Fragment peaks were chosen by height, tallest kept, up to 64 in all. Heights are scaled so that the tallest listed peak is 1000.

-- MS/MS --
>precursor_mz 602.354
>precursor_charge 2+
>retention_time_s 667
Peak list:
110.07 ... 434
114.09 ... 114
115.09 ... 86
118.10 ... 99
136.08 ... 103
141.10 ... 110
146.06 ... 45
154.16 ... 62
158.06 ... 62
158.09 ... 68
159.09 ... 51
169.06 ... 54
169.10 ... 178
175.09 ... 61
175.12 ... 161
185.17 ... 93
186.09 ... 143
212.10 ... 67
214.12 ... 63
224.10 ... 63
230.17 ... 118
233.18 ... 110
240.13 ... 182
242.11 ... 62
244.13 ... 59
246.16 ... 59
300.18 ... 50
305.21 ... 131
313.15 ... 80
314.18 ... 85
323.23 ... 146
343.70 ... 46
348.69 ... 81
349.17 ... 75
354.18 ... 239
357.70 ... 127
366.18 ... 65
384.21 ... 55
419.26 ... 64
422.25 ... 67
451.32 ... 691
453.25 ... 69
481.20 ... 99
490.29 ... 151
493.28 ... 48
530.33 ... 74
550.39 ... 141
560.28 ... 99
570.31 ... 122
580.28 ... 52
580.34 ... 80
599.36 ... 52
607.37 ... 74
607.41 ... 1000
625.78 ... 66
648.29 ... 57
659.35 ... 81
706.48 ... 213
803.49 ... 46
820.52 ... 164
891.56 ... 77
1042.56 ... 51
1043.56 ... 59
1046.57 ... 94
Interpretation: GSPAANVGVK[TMTpro]
Conf.: confident
Modifications: a TMTpro tag on K10
Chemical formula: C46[13C]7H91N13[15N]2O16
Monoisotopic mass: 1202.6944 Da
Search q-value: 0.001
From protein: Transthyretin (TTR, O46375)
Organism: Bos taurus
Observed mass: 1202.693 Da
Residues whose order the peaks leave open: G1-S2
Matched peaks: 214.12 a3; 224.10 b3-H2O; 240.13 internal PAA; 242.11 b3; 305.21 tag ion; 313.15 b4; 354.18 internal PAAN; 366.18 b5-H2O; 451.32 y1; 453.25 internal PAANV; 481.20 b6-NH3; 530.33 y8++; 550.39 y2; 580.28 b7-NH3; 607.41 y3; 706.48 y4; 803.49 y5-NH3; 820.52 y5; 891.56 y6

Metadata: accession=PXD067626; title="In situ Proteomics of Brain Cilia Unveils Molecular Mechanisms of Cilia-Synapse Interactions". The sample was taken from Mus musculus. Sample details: extract: streptavidin-enriched biotinylated proteins; fraction: fraction 4. Digestion: trypsin. Fragmentation: HCD.